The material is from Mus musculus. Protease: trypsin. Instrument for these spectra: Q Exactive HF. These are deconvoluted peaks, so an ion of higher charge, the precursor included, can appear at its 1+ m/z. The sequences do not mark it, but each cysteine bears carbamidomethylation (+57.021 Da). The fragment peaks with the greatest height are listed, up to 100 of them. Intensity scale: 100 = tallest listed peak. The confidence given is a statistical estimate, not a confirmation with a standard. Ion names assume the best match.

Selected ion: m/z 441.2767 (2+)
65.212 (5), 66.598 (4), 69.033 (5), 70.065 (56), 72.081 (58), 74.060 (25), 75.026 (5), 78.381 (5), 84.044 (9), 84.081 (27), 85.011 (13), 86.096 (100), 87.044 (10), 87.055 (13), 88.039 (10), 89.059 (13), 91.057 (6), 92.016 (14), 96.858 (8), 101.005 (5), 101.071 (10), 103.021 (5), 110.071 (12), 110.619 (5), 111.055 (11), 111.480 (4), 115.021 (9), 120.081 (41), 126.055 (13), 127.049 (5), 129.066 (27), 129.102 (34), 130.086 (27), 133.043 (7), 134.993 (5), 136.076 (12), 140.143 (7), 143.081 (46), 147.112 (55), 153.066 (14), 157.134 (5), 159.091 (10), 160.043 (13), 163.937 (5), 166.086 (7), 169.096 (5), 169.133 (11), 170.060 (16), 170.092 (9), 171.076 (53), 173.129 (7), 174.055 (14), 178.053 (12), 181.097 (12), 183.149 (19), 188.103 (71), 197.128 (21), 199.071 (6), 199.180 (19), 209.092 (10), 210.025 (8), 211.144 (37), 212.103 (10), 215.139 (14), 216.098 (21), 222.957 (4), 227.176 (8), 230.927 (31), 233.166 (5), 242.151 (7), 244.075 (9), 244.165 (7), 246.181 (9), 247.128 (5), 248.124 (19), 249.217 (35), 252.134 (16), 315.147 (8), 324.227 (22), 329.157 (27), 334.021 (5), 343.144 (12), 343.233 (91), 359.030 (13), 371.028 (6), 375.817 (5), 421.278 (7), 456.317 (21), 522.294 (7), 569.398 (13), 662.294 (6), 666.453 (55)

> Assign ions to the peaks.
y1 (147.112), y2 (246.181), y3 (343.233), y4 (456.317), y5 (569.398), y6 (666.453), b2 (216.098), y1-H2O (129.102), y1-NH3 (130.086), b2-NH3 (199.071), b5-NH3 (522.294), a1 (87.055), a2 (188.103), int PLL (324.227), int PLLP (421.278), imm(P) (70.065), imm(V) (72.081), imm(T) (74.060), imm(K-NH3) (84.081), imm(L/I) (86.096)

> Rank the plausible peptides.
NTPLLPVK, 99%